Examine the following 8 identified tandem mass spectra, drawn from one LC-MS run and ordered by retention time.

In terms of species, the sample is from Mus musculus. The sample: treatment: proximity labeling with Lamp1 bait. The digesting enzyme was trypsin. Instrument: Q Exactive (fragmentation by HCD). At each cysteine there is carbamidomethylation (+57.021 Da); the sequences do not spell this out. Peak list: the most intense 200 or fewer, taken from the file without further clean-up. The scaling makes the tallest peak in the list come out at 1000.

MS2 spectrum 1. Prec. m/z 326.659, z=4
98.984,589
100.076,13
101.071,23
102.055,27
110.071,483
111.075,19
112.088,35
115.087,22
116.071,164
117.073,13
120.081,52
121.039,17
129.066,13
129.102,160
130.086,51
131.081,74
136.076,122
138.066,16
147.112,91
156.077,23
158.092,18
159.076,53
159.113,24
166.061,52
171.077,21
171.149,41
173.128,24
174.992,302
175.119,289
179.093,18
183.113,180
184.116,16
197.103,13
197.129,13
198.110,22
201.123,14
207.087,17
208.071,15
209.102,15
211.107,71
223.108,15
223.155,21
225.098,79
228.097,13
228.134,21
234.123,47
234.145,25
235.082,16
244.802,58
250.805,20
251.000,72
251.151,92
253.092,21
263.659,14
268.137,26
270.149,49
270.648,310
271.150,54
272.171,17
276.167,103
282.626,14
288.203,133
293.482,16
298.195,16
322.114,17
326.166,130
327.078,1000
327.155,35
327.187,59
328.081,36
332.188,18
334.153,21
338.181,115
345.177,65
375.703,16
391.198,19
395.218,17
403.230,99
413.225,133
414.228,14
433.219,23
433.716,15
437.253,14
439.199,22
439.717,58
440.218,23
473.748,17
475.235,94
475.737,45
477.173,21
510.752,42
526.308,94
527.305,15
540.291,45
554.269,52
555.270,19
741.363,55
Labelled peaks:
  175.119 y1
  276.167 y2
  413.225 y3
  526.308 y4
  263.659 y4²⁺
  332.188 y5²⁺
  375.703 y6²⁺
  250.805 y6³⁺
  433.219 y7²⁺
  439.199 b4
  158.092 y1-NH3
  395.218 y3-H2O
  198.110 y3-H2O²⁺
  473.748 y8-H2O²⁺
  322.114 b3-H2O
  338.181 internal SHL
  110.071 immonium H
  112.088 immonium R-NH3
  111.075 immonium H+i
  414.228 y3+i
  433.716 y7²⁺+i
Candidates, best first:
#1 DSHVDSHLHTR (very high)
Molecular formula: C53H82N20O19
Calculated mass: 1302.6065 Da
Explained intensity: 22%
Order taken from the database: D1-V4

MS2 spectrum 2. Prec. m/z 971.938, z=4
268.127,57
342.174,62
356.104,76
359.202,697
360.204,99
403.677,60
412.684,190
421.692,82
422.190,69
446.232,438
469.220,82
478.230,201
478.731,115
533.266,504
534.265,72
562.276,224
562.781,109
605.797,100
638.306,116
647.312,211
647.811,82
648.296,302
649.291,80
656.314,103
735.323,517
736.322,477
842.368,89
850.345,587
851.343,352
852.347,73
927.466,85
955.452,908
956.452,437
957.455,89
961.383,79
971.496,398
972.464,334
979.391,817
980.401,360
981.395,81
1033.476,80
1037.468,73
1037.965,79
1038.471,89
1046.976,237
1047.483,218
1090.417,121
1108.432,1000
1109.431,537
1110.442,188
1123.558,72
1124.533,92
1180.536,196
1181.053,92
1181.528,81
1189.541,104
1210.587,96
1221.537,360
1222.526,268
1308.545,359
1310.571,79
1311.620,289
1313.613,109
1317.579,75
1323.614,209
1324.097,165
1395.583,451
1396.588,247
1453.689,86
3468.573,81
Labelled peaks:
  359.202 y3
  446.232 y4
  533.266 y5
  648.296 y6
  735.323 y7
  850.345 y8
  979.391 y9
  1108.432 y10
  1308.545 y12
  1395.583 y13
  842.368 b8
  421.692 b8²⁺
  955.452 b9
  478.230 b9²⁺
  1123.558 b11
  562.276 b11²⁺
  1210.587 b12
  605.797 b12²⁺
  1311.620 b13
  656.314 b13²⁺
  1453.689 b29²⁺
  342.174 y3-NH3
  961.383 y9-H2O
  1090.417 y10-H2O
  412.684 b8-H2O²⁺
  469.220 b9-H2O²⁺
  647.312 b13-H2O²⁺
  1037.468 b21-H2O²⁺
  1180.536 b24-NH3²⁺
  1323.614 b27-H2O²⁺
  1324.097 b27-NH3²⁺
  360.204 y3+i
  422.190 b8²⁺+i
  478.731 b9²⁺+i
  534.265 y5+i
  562.781 b11²⁺+i
  647.811 b13-H2O²⁺+i
  736.322 y7+i
  851.343 y8+i
  852.347 y8+2i
  956.452 b9+i
  957.455 b9+2i
  980.401 y9+i
  1037.965 b21-H2O²⁺+i
  1038.471 b21-H2O²⁺+2i
  1109.431 y10+i
  1110.442 y10+2i
  1396.588 y13+i
Candidates, best first:
#1 SRGEHSSTLPASTPSYTSGTSPTSLSSLEEDSDSSPSR (high)
Molecular formula: C157H250N46O69
Calculated mass: 3883.7468 Da
Explained intensity: 80%
Order taken from the database: S1-T8, P10-A11, P14-L25, S27-L28, P36-R38

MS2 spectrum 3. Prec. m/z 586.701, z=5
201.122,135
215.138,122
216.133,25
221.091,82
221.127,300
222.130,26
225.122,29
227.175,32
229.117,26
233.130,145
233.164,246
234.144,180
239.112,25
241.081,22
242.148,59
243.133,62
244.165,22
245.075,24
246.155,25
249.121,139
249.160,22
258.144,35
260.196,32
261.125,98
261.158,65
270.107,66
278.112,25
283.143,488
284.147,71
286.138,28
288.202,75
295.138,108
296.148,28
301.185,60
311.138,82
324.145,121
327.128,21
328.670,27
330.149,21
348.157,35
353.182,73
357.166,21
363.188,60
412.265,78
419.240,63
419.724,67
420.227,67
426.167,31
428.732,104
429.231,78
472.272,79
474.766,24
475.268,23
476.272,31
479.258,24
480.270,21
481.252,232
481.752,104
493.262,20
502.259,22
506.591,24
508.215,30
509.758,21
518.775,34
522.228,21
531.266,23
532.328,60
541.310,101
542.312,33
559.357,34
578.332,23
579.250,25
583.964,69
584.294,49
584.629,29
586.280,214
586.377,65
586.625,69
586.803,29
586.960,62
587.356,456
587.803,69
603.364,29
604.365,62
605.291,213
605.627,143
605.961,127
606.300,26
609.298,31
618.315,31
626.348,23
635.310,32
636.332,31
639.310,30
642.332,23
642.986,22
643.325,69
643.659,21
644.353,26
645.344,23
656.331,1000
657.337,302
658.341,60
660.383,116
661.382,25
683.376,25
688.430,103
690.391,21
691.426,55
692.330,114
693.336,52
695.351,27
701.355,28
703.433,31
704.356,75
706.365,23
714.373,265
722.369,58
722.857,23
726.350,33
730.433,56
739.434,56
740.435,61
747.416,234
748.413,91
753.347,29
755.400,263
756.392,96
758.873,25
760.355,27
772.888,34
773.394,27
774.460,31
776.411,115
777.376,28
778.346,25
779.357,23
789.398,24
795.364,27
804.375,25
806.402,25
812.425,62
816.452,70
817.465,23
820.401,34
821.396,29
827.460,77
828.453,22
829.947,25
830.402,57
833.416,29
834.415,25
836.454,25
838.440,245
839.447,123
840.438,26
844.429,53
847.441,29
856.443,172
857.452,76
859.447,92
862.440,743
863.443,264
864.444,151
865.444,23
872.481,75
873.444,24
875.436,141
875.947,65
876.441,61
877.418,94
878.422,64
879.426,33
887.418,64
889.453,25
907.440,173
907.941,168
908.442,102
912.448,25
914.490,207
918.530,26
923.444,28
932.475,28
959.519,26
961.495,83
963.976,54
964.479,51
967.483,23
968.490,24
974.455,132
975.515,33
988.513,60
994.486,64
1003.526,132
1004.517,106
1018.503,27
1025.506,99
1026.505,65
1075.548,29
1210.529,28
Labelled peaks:
  234.144 y2
  363.188 y3
  476.272 y4
  604.365 y5
  776.411 y7
  923.444 y8
  994.486 y9
  618.315 y11²⁺
  722.369 y13²⁺
  772.888 y14²⁺
  830.402 y15²⁺
  907.440 y17²⁺
  605.291 y17³⁺
  963.976 y18²⁺
  642.986 y18³⁺
  887.418 y25³⁺
  412.265 b4
  541.310 b5
  656.331 b6
  328.670 b6²⁺
  755.400 b7
  856.443 b8
  428.732 b8²⁺
  1003.526 b9
  502.259 b9²⁺
  812.425 b15²⁺
  968.490 b18²⁺
  216.133 y2-H2O
  859.447 y8-CH4SO
  875.436 y17-CH4SO²⁺
  639.310 b6-NH3
  838.440 b8-H2O
  419.724 b8-H2O²⁺
  493.262 b9-H2O²⁺
  828.453 a8
  270.107 internal GPD
  522.228 internal PDTHA
  635.310 internal PDTHAI
  420.227 b8-H2O²⁺+i
  429.231 b8²⁺+i
  542.312 b5+i
  605.627 y17³⁺+i
  605.961 y17³⁺+2i
  606.300 y17³⁺+3i
  657.337 b6+i
  658.341 b6+2i
  773.394 y14²⁺+i
  839.447 b8-H2O+i
  857.452 b8+i
  907.941 y17²⁺+i
  908.442 y17²⁺+2i
  964.479 y18²⁺+i
Candidates, best first:
#1 RLAAEDVTFIGPDTHAIQAM[Oxidation]GDKIESK (very high)
Molecular formula: C126H205N35O43S
Calculated mass: 2928.4651 Da
Explained intensity: 34%
Order taken from the database: R1-L2, G11-P12, I17-Q18, G21-D22, S26-K27

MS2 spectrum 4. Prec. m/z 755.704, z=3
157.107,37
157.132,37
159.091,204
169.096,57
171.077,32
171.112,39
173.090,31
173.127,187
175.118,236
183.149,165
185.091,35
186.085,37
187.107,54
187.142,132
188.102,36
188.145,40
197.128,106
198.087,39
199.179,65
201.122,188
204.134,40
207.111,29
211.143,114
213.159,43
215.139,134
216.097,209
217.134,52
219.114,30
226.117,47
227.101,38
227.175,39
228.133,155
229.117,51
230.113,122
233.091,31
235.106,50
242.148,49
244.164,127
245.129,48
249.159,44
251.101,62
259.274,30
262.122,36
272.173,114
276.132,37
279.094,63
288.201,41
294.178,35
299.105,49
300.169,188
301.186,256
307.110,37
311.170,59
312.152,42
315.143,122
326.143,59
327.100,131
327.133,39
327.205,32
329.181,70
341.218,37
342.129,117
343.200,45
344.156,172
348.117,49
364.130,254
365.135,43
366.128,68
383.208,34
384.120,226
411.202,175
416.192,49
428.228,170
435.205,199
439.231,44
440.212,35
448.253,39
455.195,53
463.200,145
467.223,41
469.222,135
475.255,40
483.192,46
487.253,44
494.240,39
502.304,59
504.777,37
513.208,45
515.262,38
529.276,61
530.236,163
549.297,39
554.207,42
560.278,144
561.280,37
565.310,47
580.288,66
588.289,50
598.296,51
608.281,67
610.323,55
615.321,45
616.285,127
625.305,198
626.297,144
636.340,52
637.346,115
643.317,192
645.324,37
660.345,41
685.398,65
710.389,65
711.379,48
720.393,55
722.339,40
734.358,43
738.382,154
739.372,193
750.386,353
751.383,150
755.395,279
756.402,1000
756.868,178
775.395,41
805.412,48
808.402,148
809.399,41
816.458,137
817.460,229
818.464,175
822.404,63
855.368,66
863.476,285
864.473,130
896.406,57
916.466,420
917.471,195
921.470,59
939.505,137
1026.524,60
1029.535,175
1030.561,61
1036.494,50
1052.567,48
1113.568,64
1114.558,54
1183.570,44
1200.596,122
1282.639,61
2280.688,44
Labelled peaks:
  175.118 y1
  288.201 y2
  565.310 y4
  636.340 y5
  750.386 y6
  863.476 y7
  1026.524 y8
  1113.568 y9
  1200.596 y10
  215.139 b2
  855.368 b8
  157.107 y1-H2O
  1183.570 y10-NH3
  197.128 b2-H2O
  722.339 b7-H2O
  187.142 a2
  188.145 a2+i
  751.383 y6+i
  864.473 y7+i
Candidates, best first:
#1 LTSPDPEDPLSSYINANYIR (very high)
Molecular formula: C100H153N25O35
Calculated mass: 2264.0961 Da
Explained intensity: 15%
Order taken from the database: L1-T2, S3-D8, P9-L10, N17-Y18

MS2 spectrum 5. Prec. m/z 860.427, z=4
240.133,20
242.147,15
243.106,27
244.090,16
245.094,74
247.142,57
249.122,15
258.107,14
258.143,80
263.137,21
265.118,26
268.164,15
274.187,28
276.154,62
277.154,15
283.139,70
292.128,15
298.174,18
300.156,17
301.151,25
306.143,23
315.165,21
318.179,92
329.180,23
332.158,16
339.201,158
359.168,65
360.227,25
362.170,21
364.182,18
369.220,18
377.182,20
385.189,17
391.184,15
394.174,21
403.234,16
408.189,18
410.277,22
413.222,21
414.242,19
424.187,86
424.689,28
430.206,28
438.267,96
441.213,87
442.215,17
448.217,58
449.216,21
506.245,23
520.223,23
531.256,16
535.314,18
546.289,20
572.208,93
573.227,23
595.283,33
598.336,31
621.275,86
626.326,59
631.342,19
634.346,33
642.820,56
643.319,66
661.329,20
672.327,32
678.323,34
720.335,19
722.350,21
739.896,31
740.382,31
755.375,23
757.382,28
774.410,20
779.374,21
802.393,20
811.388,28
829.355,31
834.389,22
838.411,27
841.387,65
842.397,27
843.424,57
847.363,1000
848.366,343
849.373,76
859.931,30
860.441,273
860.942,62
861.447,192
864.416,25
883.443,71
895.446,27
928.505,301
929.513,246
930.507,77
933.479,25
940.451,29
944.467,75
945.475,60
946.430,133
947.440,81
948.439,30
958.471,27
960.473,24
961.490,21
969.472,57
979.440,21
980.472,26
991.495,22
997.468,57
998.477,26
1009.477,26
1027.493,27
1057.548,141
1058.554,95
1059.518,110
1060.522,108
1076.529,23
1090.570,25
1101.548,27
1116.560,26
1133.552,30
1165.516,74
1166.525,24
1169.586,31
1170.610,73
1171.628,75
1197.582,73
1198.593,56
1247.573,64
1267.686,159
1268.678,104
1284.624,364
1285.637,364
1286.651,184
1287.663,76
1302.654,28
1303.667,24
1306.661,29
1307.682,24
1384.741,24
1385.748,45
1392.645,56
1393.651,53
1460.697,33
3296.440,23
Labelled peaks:
  276.154 y2
  391.184 y3
  520.223 y4
  621.275 y5
  847.363 y7
  424.187 y7²⁺
  946.430 y8
  1059.518 y9
  1284.624 y11
  642.820 y11²⁺
  1197.582 y21²⁺
  301.151 b4
  448.217 b5
  595.283 b6
  958.471 b9
  258.143 y2-H2O
  829.355 y7-H2O
  283.139 b4-H2O
  430.206 b5-H2O
  678.323 b7-H2O
  841.387 b8-H2O
  940.451 b9-H2O
  1027.493 b10-H2O
  242.147 internal QL
  243.106 internal NQ
  245.094 internal PM[Oxidation]
  249.122 internal FT
  258.107 internal QE
  263.137 internal YV
  265.118 internal TY
  306.143 internal SAF
  315.165 internal SLN
  339.201 internal PQL
  377.182 internal ASAF
  438.267 internal VPQL
  441.213 internal PM[Oxidation]PV
  424.689 y7²⁺+i
  442.215 internal PM[Oxidation]PV+i
  643.319 y11²⁺+i
  842.397 b8-H2O+i
  848.366 y7+i
  849.373 y7+2i
  947.440 y8+i
  948.439 y8+2i
  1060.522 y9+i
  1285.637 y11+i
  1286.651 y11+2i
  1287.663 y11+3i
Candidates, best first:
#1 AASAFFTYVSLNQEGKPM[Oxidation]PVPQLVPETEDEK (high)
Molecular formula: C154H236N36O51S
Calculated mass: 3437.6701 Da
Explained intensity: 50%
Order taken from the database: A1-A4, T7-V9, L11-V20, P21-Q22, P25-E26, E30-K31

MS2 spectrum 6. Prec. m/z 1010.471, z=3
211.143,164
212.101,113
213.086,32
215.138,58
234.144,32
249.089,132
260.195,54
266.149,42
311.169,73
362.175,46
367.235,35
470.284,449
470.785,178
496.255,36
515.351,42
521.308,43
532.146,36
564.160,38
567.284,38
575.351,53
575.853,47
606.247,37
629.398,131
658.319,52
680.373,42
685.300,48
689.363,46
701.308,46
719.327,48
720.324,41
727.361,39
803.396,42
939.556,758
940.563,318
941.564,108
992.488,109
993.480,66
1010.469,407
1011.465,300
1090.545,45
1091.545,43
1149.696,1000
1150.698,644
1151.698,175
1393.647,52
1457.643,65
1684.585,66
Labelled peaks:
  260.195 y2
  515.351 y5
  629.398 y6
  939.556 y9
  470.284 y9²⁺
  1149.696 y11
  575.351 y11²⁺
  249.089 b2
  362.175 b3
  606.247 b5
  719.327 b6
  1684.585 b15
  701.308 b6-H2O
  1010.469 precursor³⁺
  211.143 internal PL
  212.101 internal PN
  213.086 internal DP
  311.169 internal PNV
  521.308 internal PLPNV
  567.284 internal PNVNAA
  470.785 y9²⁺+i
  575.853 y11²⁺+i
  720.324 b6+i
  940.563 y9+i
  941.564 y9+2i
  1150.698 y11+i
  1151.698 y11+2i
Candidates, best first:
#1 TM[Oxidation]LEDLGM[Oxidation]DDEGDDDPVPLPNVNAAILK (high)
Molecular formula: C127H205N31O50S2
Calculated mass: 3028.3893 Da
Explained intensity: 81%
Order taken from the database: T1-M2, E4-D5, G7-D15, P16-V17, P18-L19, P20-V22, A24-I26, L27-K28

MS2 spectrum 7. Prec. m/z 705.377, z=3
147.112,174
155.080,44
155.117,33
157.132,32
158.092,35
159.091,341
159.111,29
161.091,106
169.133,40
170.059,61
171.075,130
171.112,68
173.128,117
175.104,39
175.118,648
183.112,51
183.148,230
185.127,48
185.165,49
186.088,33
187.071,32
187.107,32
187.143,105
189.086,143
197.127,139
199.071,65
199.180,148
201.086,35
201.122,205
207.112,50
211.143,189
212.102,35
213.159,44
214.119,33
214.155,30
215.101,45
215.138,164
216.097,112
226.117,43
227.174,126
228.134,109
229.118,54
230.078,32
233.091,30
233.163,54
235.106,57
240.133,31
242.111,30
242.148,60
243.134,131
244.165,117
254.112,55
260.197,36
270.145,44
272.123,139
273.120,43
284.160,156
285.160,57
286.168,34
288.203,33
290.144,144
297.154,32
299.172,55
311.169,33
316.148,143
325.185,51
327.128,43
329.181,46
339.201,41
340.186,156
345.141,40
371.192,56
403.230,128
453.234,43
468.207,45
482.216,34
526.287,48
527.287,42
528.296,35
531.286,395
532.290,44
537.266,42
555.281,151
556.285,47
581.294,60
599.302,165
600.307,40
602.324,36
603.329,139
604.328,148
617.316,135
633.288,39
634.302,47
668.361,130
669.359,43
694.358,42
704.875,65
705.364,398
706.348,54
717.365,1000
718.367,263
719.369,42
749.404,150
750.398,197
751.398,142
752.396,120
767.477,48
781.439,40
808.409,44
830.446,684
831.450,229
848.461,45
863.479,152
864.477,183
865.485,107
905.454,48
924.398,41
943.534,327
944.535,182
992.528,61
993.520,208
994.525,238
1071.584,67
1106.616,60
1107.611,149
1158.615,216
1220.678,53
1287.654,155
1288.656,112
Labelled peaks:
  175.118 y1
  290.144 y2
  403.230 y3
  531.286 y4
  717.365 y5
  830.446 y6
  943.534 y7
  1071.584 y8
  1158.615 y9
  1287.654 y10
  749.404 y12²⁺
  189.086 b2
  617.316 b6
  158.092 y1-NH3
  273.120 y2-NH3
  171.075 b2-H2O
  272.123 b3-H2O
  371.192 b4-H2O
  599.302 b6-H2O
  161.091 a2
  173.128 internal TV-CO
  183.112 internal TV-H2O
  183.148 internal LP-CO
  187.107 internal VD-CO
  199.180 internal LL-CO
  201.122 internal TV
  211.143 internal LP
  214.155 internal QL-CO
  215.101 internal VD
  215.138 internal IE-CO
  216.097 internal SQ
  227.174 internal LL
  229.118 internal DL
  242.148 internal QL
  243.134 internal IE
  311.169 internal SQL-H2O
  316.148 internal TVD
  327.128 internal ESQ-H2O
  329.181 internal SQL
  340.186 internal PIE
  345.141 internal ESQ
  668.361 internal PIESQL
  159.091 immonium W
  532.290 y4+i
  600.307 b6-H2O+i
  669.359 internal PIESQL+i
  718.367 y5+i
  719.369 y5+2i
  831.450 y6+i
  944.535 y7+i
  1288.656 y10+i
Candidates, best first:
#1 TSTVDLPIESQLLWQLDR (very high)
Molecular formula: C94H152N24O31
Calculated mass: 2113.1055 Da
Explained intensity: 60%
Order taken from the database: T1-S2, T3-L6, P7-I8

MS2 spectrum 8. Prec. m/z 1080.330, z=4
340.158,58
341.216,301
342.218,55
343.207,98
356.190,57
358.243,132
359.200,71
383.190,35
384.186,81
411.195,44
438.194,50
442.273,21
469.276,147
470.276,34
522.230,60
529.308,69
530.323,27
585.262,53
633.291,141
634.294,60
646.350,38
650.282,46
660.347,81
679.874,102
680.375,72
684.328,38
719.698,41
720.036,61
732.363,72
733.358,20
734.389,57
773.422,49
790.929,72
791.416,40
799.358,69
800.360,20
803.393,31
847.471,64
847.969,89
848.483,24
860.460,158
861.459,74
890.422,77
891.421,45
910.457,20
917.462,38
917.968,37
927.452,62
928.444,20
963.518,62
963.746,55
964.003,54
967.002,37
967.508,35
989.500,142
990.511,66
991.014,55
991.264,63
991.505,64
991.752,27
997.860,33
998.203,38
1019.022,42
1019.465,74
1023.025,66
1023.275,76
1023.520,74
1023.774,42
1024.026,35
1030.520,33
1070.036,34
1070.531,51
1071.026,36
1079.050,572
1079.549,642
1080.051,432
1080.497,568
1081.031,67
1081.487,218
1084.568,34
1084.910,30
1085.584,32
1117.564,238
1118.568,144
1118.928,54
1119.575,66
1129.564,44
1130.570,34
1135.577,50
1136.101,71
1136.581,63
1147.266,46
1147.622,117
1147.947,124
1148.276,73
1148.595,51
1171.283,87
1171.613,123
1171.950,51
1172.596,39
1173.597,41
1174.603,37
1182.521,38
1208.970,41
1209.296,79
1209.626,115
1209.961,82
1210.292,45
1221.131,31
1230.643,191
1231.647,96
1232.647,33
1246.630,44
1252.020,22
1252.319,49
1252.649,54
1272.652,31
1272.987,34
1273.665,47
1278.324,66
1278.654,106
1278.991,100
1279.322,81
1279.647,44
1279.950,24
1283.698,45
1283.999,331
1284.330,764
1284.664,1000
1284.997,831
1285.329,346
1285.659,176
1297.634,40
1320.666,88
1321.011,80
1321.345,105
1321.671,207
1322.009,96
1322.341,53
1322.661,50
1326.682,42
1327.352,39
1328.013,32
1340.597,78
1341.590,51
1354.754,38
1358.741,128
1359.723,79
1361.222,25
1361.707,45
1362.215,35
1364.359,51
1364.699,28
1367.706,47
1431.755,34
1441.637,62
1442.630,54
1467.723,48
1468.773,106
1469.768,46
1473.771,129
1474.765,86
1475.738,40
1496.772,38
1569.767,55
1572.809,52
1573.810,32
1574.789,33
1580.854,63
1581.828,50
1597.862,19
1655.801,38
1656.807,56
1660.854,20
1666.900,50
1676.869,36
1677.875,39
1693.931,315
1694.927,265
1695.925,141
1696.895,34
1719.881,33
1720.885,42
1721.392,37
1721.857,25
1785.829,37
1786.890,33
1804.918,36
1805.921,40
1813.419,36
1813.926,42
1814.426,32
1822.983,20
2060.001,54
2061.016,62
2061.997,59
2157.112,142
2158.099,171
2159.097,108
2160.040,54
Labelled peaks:
  343.207 y3
  442.273 y4
  529.308 y5
  660.347 y6
  773.422 y7
  860.460 y8
  989.500 y9
  1117.564 y10
  1230.643 y11
  1358.741 y12
  679.874 y12²⁺
  1473.771 y13
  1572.809 y14
  1719.881 y15
  917.462 y16²⁺
  2060.001 y18
  1030.520 y18²⁺
  2157.112 y19
  719.698 y19³⁺
  1135.577 y20²⁺
  1361.222 y25²⁺
  997.860 y27³⁺
  1084.568 y29³⁺
  1147.266 y31³⁺
  1208.970 y33³⁺
  1283.999 y35³⁺
  1326.682 y36³⁺
  341.216 b3
  469.276 b4
  1597.862 b14
  1070.036 y19-H2O²⁺
  1070.531 y19-NH3²⁺
  791.416 b7-NH3
  1676.869 b15-H2O
  1720.885 b31-H2O²⁺
  340.158 internal PQN
  356.190 internal VQQ
  411.195 internal PQNA
  438.194 internal PPEN
  585.262 internal PPENF
  684.328 internal PPENFV
  342.218 b3+i
  470.276 b4+i
  680.375 y12²⁺+i
  720.036 y19³⁺+i
  861.459 y8+i
  917.968 y16²⁺+i
  990.511 y9+i
  998.203 y27³⁺+i
  1071.026 y19-NH3²⁺+i
  1084.910 y29³⁺+i
  1118.568 y10+i
  1119.575 y10+2i
  1209.296 y33³⁺+i
  1209.626 y33³⁺+2i
  1209.961 y33³⁺+3i
  1231.647 y11+i
  1232.647 y11+2i
  1284.330 y35³⁺+i
  1284.664 y35³⁺+2i
  1284.997 y35³⁺+3i
  1474.765 y13+i
  1573.810 y14+i
  1677.875 b15-H2O+i
  1721.392 b31-H2O²⁺+i
  2061.016 y18+i
  2158.099 y19+i
  2159.097 y19+2i
Candidates, best first:
#1 LVQQPQNASTFINRPALGILPPENFVDKLQESLMSVAPR (high)
Molecular formula: C193H313N53O57S
Calculated mass: 4317.2944 Da
Explained intensity: 42%
Order taken from the database: L1-Q3, P5-Q6, N7-A8, S9-T10, F11-I12, N13-R14, P15-I19, P22-E23, A37-R39